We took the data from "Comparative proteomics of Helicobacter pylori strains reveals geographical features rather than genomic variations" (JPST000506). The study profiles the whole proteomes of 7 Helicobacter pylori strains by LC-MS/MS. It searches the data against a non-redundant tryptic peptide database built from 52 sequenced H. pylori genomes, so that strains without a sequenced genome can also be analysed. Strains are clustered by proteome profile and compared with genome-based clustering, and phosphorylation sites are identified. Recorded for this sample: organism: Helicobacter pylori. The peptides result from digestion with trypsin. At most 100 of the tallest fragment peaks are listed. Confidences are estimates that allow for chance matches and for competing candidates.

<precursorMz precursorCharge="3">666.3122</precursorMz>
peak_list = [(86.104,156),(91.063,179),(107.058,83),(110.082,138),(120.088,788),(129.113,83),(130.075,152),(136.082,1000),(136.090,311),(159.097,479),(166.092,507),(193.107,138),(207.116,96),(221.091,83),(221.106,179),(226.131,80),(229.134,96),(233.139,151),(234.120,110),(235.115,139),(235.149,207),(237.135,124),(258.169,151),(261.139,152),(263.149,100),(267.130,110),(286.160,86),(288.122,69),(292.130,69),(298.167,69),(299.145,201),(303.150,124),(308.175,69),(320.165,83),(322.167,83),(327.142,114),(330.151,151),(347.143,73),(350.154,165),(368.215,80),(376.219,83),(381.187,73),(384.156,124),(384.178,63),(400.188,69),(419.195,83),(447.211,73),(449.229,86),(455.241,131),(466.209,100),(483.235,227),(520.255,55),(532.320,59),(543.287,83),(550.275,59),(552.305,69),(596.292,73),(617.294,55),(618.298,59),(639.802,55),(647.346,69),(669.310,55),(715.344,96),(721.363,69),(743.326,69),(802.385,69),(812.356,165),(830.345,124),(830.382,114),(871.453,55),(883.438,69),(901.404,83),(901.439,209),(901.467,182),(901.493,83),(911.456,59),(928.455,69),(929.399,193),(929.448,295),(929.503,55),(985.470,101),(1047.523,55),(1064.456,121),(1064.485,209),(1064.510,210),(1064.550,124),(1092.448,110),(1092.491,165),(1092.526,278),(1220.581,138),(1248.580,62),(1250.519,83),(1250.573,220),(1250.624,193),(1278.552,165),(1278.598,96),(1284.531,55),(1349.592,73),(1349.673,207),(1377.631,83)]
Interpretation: YYRPYSVYWVYGYAF (90%)
Share of listed intensity explained: 11%
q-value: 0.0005
From protein: Hop family adhesin AlpB (alpB, A0A7K1P1C6)
Residues: 513-527
Peak labels:
929.448	b(7)
1092.526	b(8)
483.235	b(3)
455.241	a(3)
830.382	b(6)
466.209	b(3)-NH3
1278.598	b(9)
129.113	imm. R
400.188	y(3)
802.385	a(6)
911.456	b(7)-H2O
639.802	b(9)++